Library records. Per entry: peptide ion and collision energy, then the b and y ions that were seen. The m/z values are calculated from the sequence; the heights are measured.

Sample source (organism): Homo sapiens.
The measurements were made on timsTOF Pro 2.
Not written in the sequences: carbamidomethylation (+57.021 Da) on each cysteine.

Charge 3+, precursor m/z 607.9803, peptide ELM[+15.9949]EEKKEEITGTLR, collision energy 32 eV
[547.320]=20 (y5)
[660.404]=30 (y6)
[716.886]=100 (y12++)
[789.446]=53 (y7)
[790.403]=76 (y13++)
[904.444]=48 (b7)

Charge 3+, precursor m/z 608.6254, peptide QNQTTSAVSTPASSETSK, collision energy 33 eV
[371.167]=80 (b3)
[403.698]=63 (y8++)
[454.222]=70 (y9++)
[464.235]=80 (y4)
[472.215]=72 (b4)
[551.267]=55 (y5)
[573.263]=24 (b5)
[638.299]=42 (y6)
[660.295]=36 (b6)
[709.336]=52 (y7)
[731.332]=55 (b7)
[806.389]=100 (y8)
[830.400]=47 (b8)
[907.437]=28 (y9)
[994.469]=51 (y10)

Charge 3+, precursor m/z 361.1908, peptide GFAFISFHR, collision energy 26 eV
[312.178]=48 (y2)
[459.246]=100 (y3)
[546.278]=83 (y4)
[659.362]=52 (y5)
[806.431]=40 (y6)

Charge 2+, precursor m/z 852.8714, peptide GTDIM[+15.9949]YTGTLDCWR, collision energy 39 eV
[274.103]=35 (b3)
[387.187]=25 (b4)
[521.229]=33 (y3)
[534.223]=8 (b5)
[636.256]=100 (y4)
[697.286]=25 (b6)
[749.340]=17 (y5)
[798.334]=57 (b7)
[850.388]=40 (y6)
[855.355]=16 (b8)
[907.409]=60 (y7)
[1008.457]=34 (y8)
[1069.487]=9 (b10)
[1171.520]=27 (y9)
[1184.514]=29 (b11)
[1318.555]=24 (y10)

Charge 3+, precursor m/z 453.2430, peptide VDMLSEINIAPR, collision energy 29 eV
[343.209]=54 (y3)
[456.293]=71 (y4)
[570.336]=100 (y5)
[683.420]=71 (y6)
[899.495]=64 (y8)

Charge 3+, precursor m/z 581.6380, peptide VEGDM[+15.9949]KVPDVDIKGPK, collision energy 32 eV
[301.187]=70 (y3)
[378.734]=100 (y7++)
[429.282]=50 (y4)
[484.774]=52 (y9++)
[542.366]=34 (y5)
[548.202]=45 (b5)
[657.393]=31 (y6)
[671.874]=43 (y12++)
[676.297]=47 (b6)
[756.461]=29 (y7)
[757.898]=87 (y14++)
[775.365]=32 (b7)
[822.419]=71 (y15++)
[871.488]=40 (y8)
[968.541]=29 (y9)

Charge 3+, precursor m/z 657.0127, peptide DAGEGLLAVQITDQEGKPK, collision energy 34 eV
[244.093]=30 (b3)
[244.166]=47 (y2)
[372.261]=12 (y3)
[373.135]=52 (b4)
[429.282]=37 (y4)
[430.157]=24 (b5)
[451.733]=40 (y8++)
[543.241]=49 (b6)
[558.325]=18 (y5)
[572.304]=11 (y10++)
[621.838]=60 (y11++)
[657.357]=49 (y12++)
[686.383]=22 (y6)
[713.899]=100 (y13++)
[770.441]=34 (y14++)
[798.951]=30 (y15++)
[801.410]=58 (y7)
[826.430]=20 (b9)
[891.983]=66 (y17++)
[902.458]=41 (y8)
[1015.542]=44 (y9)
[1143.600]=22 (y10)
[1242.669]=22 (y11)
[1313.706]=12 (y12)

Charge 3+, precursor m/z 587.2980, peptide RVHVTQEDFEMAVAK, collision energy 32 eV
[218.150]=64 (y2)
[256.177]=51 (b2)
[317.218]=38 (y3)
[361.209]=77 (b6++)
[388.255]=47 (y4)
[393.236]=100 (b3)
[425.730]=42 (b7++)
[483.244]=64 (b8++)
[492.304]=40 (b4)
[519.296]=39 (y5)
[520.242]=44 (y9++)
[556.778]=59 (b9++)
[593.352]=30 (b5)
[621.299]=77 (b10++)
[648.339]=32 (y6)
[686.819]=45 (b11++)
[721.410]=32 (b6)
[722.338]=92 (b12++)
[795.407]=67 (y7)
[807.391]=25 (b14++)
[850.453]=27 (b7)
[910.434]=27 (y8)
[965.480]=43 (b8)
[1039.476]=42 (y9)
[1167.535]=44 (y10)

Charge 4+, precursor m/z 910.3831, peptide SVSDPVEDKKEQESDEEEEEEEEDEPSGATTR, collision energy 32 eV
[467.217]=62 (y9++)
[505.273]=100 (y5)
[531.739]=58 (y10++)
[592.305]=45 (y6)
[596.260]=71 (y11++)
[689.358]=42 (y7)
[933.427]=23 (y9)
[1062.470]=55 (y10)
[1224.506]=55 (b21++)

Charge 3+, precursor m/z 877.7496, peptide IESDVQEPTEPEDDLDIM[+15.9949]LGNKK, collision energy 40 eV
[243.134]=8 (b2)
[330.166]=38 (b3)
[445.193]=39 (b4)
[467.755]=27 (y8++)
[544.261]=29 (b5)
[559.356]=41 (y5)
[639.324]=37 (y11++)
[672.320]=33 (b6)
[706.392]=36 (y6)
[752.372]=55 (y13++)
[801.362]=100 (b7)
[816.893]=68 (y14++)
[867.417]=49 (y15++)
[898.415]=27 (b8)
[915.943]=46 (y16++)
[934.503]=24 (y8)
[1044.494]=42 (y18++)
[1128.505]=21 (b10)
[1151.541]=27 (y20++)
[1195.057]=17 (y21++)
[1406.683]=30 (y12)
[1503.736]=64 (y13)